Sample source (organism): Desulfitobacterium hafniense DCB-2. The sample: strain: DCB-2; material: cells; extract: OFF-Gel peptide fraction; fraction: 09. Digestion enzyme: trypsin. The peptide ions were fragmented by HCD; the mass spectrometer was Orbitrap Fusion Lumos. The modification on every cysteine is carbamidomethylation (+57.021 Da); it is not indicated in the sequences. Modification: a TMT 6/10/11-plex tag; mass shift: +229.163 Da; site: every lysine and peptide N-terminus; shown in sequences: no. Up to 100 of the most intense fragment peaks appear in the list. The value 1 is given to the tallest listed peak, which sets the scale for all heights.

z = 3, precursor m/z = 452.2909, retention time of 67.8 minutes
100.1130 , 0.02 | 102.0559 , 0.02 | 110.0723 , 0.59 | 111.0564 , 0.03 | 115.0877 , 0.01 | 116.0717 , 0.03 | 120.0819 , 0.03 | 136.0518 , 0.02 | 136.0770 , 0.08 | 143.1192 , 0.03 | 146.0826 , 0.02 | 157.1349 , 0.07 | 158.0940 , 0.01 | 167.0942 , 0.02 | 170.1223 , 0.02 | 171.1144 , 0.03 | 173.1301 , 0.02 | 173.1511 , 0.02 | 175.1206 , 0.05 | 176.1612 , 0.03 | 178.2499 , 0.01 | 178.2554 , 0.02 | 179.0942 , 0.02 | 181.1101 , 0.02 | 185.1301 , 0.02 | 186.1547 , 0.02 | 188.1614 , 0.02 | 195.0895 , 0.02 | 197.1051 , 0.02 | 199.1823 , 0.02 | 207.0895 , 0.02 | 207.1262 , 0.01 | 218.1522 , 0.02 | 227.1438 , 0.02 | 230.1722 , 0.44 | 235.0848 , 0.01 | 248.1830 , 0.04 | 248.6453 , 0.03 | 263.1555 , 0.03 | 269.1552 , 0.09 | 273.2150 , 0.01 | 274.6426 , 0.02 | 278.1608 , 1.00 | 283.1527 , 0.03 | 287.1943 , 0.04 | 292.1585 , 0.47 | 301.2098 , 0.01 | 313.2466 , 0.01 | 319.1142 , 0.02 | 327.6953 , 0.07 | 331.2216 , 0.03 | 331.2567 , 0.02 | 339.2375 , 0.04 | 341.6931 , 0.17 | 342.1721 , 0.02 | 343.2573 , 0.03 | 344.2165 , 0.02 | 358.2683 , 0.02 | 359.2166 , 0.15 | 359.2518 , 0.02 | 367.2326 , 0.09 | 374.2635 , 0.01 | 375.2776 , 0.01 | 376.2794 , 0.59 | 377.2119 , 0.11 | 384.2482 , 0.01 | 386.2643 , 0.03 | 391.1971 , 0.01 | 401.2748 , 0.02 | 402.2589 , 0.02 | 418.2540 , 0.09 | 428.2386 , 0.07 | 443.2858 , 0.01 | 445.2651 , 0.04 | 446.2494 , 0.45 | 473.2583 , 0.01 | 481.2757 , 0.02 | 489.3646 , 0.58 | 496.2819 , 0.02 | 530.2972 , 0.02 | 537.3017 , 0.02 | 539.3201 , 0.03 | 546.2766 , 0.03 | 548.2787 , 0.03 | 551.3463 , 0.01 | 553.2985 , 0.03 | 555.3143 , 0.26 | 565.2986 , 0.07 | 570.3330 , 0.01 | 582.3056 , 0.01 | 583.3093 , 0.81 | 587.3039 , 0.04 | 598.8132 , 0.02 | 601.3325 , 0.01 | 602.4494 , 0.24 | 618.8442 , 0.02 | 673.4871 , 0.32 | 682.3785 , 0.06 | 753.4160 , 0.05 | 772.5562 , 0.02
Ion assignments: 376.28 = y1, 489.36 = y2, 602.45 = y3, 673.49 = y4, 772.56 = y5, 359.22 = b1, 446.25 = b2, 583.31 = b3, 292.16 = b3^2, 682.38 = b4, 341.69 = b4^2, 753.42 = b5, 377.21 = b5^2, 358.27 = y1-H2O, 359.25 = y1-NH3, 428.24 = b2-H2O, 565.30 = b3-H2O, 283.15 = b3-H2O^2, 331.22 = a1, 418.25 = a2, 555.31 = a3, 143.12 = internal-VA-CO, 157.13 = internal-AI-CO, 171.11 = internal-VA, 185.13 = internal-AI, 102.06 = imm(E), 110.07 = imm(H), 230.17 = cleaved tag
Possible identities: {"ESHVAILK": "secure"}
Chemical formula: C56[13C]8H109N13[15N]2O16 | Calculated mass: 1353.8386 Da | Mass error: +9.1 ppm | Intensity explained: 68% | Cleavages seen: 7 of 7 | Protein's organism: Desulfitobacterium hafniense | Peptide ends: one end was not made by the enzyme | Residues whose order the peaks leave open: none